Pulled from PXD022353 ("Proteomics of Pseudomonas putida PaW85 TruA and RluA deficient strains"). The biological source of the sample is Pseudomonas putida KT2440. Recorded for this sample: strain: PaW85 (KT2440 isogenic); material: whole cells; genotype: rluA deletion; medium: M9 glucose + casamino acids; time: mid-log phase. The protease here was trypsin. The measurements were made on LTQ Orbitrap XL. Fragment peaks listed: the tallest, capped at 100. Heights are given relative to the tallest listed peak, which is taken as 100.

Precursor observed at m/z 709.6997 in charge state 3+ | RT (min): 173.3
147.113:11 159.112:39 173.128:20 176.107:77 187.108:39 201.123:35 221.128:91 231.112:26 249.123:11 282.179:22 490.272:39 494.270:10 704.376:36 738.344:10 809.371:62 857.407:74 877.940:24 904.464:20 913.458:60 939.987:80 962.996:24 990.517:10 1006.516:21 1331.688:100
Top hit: FTAEDVKEIDFKDLN(deam)TLK
Confidence: 0.80
Interpreted peaks: y1 (147.11), a2 (221.13), b2-H2O (231.11), b2 (249.12), y8++ (490.27), y6 (704.38), y15++ (904.46), y16++ (939.99), y17++ (990.52)